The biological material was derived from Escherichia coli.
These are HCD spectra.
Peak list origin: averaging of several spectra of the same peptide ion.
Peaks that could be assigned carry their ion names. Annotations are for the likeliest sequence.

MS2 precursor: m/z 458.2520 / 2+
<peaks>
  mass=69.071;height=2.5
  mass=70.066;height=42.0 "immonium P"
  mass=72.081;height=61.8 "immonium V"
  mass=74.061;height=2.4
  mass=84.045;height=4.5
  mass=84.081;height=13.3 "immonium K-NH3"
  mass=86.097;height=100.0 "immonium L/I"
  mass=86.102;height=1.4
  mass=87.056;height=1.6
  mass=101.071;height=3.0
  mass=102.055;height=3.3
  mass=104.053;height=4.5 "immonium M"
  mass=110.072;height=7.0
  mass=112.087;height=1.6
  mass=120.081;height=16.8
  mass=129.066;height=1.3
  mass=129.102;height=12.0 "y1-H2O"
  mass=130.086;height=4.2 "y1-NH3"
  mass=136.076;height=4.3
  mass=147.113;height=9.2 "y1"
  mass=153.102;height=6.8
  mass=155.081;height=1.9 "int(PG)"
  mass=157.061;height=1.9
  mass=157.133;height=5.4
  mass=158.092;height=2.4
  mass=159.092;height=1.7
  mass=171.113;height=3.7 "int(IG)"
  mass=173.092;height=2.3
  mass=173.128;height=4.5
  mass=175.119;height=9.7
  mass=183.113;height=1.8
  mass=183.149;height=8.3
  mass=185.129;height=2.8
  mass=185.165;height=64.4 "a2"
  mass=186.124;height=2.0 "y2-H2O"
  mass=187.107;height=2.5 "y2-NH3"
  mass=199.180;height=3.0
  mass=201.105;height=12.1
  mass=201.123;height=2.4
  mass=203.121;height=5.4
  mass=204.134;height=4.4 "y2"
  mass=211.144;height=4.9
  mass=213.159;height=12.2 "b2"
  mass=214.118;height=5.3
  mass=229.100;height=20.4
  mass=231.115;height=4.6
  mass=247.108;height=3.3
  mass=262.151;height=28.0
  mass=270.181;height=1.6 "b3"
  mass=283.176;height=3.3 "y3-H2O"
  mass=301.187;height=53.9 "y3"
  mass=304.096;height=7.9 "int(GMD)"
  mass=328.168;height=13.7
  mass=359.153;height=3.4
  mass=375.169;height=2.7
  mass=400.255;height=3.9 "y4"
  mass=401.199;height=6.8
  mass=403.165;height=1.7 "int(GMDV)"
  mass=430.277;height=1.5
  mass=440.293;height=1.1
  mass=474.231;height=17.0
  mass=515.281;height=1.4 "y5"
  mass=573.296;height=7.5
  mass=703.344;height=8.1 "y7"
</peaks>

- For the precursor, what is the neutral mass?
  By the relation M = (m/z − 1.00728) × 2, M is 914.489 Da.

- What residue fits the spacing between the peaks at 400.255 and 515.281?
  Between the peaks lies a gap of 115.026, matching aspartate (D), for which the residue mass is 115.027.

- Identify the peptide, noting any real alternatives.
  {"VIGMDVPGK": 0.99}

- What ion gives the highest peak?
  The m/z 86.097 peak is immonium L/I, meaning the immonium ion of leucine or isoleucine.

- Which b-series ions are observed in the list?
  b2 and b3.

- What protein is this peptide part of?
  D-alanyl-D-alanine-carboxypeptidase/endopeptidase AmpH (ampH, P0AD70), residues 296 to 304.